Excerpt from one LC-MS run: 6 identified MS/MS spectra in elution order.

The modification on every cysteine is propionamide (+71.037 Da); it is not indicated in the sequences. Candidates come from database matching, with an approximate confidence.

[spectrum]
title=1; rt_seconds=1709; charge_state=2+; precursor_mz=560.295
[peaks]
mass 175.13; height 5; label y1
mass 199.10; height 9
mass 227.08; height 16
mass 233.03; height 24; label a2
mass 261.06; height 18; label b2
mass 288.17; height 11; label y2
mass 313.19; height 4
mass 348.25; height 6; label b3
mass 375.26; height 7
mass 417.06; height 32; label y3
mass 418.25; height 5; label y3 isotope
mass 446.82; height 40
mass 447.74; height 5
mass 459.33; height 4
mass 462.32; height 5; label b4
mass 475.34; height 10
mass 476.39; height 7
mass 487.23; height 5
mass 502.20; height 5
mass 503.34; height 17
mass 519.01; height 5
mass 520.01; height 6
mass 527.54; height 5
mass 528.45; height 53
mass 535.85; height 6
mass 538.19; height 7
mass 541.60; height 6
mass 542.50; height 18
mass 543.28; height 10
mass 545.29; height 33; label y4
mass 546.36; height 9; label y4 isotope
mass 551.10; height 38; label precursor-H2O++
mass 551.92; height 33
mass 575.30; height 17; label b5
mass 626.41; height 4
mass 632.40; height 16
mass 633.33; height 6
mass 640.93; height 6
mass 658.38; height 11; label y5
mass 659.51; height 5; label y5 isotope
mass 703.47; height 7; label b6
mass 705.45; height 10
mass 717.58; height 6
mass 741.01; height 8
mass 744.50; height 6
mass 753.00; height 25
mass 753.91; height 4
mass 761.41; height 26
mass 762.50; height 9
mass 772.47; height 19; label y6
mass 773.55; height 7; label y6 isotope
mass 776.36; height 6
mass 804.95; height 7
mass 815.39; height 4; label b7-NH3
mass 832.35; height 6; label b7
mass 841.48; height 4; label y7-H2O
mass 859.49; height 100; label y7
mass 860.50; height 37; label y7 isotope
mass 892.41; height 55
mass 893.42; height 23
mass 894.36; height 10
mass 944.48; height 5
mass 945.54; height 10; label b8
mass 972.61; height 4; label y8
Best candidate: M[Oxidation]ISNIQEIR (very high)
Matched intensity: 45%; Cleavages seen: 8 of 8; Stretches of unproven order: none

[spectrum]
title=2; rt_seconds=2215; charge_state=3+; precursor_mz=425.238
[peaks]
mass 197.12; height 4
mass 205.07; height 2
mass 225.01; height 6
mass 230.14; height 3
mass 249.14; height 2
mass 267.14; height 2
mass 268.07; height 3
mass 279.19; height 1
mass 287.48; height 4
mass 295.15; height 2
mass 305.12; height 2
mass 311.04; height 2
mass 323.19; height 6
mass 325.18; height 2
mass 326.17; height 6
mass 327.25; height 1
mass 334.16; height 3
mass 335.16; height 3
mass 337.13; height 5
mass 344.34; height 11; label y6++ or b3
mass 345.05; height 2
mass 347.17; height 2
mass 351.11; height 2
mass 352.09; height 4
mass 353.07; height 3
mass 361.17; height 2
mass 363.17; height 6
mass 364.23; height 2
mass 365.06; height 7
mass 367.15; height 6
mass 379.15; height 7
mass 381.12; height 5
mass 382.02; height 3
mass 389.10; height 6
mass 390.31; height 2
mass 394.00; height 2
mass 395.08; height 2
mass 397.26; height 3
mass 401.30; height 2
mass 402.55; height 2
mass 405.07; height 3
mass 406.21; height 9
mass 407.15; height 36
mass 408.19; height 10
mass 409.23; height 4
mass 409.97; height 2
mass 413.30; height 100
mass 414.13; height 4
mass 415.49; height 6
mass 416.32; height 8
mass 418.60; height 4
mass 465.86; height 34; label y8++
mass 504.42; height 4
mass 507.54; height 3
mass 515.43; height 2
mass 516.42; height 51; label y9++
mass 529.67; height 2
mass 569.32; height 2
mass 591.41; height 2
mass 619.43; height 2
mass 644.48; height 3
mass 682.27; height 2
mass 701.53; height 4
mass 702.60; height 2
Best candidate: ELTDQLDIAKK (very high)
Matched intensity: 22%; Cleavages seen: 2 of 10; Stretches of unproven order: E1-L2, D4-K11

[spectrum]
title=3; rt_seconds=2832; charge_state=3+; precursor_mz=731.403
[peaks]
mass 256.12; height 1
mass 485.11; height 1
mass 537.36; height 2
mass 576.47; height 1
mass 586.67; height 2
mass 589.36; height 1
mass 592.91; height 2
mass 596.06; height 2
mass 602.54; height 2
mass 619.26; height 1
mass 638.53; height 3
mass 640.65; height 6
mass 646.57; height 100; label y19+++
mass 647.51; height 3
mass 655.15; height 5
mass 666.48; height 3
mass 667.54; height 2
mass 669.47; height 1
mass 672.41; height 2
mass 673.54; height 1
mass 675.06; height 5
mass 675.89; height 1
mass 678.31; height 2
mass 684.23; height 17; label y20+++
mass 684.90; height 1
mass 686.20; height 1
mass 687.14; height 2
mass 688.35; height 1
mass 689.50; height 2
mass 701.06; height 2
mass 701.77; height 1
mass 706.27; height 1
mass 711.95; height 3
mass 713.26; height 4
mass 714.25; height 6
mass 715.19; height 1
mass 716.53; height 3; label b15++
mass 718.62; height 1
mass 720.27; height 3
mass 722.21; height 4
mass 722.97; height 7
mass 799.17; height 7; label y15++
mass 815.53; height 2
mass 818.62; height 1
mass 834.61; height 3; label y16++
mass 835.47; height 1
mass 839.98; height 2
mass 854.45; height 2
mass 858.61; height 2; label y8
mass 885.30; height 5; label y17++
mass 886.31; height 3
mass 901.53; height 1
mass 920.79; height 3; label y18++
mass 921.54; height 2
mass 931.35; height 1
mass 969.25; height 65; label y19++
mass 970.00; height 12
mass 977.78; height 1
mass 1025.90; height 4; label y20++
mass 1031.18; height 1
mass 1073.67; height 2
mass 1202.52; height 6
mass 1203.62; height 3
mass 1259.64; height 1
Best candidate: AAIPATAGGVFYSKPVTATEIK (high)
Matched intensity: 61%; Cleavages seen: 8 of 21; Stretches of unproven order: G8-K14, V16-K22

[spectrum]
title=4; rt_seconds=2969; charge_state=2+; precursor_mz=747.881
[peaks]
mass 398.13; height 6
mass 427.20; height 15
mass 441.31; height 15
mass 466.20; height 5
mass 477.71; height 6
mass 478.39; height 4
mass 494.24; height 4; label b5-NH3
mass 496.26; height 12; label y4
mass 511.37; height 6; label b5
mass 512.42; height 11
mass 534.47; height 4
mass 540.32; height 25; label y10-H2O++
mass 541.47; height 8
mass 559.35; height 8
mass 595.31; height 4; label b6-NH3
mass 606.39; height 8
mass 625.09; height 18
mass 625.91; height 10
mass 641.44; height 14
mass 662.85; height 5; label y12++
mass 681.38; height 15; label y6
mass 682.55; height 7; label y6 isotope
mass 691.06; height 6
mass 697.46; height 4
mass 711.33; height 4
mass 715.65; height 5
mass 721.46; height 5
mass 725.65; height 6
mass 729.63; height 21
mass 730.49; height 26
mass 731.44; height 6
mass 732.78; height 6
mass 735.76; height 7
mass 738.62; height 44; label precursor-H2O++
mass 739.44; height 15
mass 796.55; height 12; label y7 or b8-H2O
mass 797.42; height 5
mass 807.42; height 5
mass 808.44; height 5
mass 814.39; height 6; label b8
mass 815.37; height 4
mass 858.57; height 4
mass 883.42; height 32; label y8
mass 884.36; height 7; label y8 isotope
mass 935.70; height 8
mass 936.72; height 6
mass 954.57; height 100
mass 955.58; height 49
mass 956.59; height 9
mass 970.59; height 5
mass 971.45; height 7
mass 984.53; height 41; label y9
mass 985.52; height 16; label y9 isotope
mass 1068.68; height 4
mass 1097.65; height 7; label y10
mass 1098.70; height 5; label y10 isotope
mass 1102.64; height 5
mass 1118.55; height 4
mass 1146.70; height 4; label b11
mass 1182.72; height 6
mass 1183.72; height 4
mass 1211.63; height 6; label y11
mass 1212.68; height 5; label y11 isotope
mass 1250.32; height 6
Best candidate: LGINLTSDGQFSSR (very high)
Matched intensity: 36%; Cleavages seen: 8 of 13; Stretches of unproven order: L1-G2, S7-D8, G9-Q10, S12-R14

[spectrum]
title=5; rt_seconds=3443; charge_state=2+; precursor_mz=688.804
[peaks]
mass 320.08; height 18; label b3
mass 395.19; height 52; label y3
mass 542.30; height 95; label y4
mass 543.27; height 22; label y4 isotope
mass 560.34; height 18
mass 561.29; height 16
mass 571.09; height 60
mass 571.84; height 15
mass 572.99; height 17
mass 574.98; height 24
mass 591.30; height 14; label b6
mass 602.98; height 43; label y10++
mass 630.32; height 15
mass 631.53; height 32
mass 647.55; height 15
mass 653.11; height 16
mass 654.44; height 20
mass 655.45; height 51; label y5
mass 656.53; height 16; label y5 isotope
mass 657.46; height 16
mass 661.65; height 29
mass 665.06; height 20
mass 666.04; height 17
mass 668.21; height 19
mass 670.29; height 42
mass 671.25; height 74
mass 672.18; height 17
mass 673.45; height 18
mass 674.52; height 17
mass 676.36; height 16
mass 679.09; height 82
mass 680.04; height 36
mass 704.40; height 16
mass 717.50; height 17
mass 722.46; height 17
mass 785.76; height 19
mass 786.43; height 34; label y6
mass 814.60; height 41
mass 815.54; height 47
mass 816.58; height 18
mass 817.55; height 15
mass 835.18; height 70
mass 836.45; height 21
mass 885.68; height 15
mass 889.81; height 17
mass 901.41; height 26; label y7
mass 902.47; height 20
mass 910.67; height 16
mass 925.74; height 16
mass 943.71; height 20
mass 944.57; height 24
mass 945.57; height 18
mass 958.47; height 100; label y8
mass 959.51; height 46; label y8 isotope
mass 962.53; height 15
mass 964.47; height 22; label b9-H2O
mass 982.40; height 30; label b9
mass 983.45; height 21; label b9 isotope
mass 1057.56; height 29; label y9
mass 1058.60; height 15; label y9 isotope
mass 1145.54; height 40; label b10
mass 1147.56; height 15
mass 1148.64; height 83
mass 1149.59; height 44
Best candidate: GDM[Oxidation]VGDMLFYGR (very high)
Matched intensity: 35%; Cleavages seen: 9 of 11; Stretches of unproven order: G1-D2, G11-R12

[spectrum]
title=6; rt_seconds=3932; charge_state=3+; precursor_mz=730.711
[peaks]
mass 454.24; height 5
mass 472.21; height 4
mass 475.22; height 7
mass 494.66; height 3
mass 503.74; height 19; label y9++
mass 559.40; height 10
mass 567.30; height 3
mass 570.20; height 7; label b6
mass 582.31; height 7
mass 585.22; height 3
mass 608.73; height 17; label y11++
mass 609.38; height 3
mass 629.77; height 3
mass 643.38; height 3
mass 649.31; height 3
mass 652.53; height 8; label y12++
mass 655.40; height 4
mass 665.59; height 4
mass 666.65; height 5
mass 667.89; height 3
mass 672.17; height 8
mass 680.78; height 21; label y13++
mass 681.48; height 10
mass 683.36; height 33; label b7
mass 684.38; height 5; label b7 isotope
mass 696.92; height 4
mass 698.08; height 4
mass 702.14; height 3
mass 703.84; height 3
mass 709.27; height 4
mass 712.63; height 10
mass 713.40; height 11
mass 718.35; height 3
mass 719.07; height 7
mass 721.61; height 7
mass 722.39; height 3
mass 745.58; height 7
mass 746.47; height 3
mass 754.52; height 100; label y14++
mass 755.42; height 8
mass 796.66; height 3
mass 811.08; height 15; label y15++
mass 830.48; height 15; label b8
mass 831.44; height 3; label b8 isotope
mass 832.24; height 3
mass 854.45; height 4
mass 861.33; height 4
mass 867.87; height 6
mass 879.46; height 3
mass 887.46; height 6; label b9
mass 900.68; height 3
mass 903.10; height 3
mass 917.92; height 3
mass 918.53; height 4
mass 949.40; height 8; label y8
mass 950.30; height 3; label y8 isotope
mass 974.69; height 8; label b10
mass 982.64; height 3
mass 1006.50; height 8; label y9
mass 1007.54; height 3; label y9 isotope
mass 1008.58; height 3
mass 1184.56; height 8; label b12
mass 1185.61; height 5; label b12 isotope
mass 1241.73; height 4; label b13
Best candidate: AGVTQIIFGSPLGPDM[Oxidation]TNSIR (high)
Matched intensity: 59%; Cleavages seen: 7 of 20; Stretches of unproven order: A1-I6, P11-L12, P14-R21

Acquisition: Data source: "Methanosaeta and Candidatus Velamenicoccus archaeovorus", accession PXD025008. Metaproteomics of a methanogenic limonene-degrading enrichment culture containing Methanosaeta and the Omnitrophica (OP3) epibiont Candidatus Velamenicoccus archaeovorus, to study its predatory metabolism. Two replicate cultures were split by differential centrifugation into three cell fractions (10kS cells, 100S aggregates, 100S cells), each separated by SDS-PAGE into 10 gel slices. Sample details: run type: fraction series; organism: Methanosaeta and Candidatus Velamenicoccus archaeovorus (enrichment culture); material: cells; medium: methanogenic medium with limonene as carbon source; fraction: gel slice 01. Enzymatic digestion was performed using trypsin. Mass spectrometer LTQ Orbitrap Velos, fragmentation CID. The fragment scans are low resolution (about ±0.5 m/z).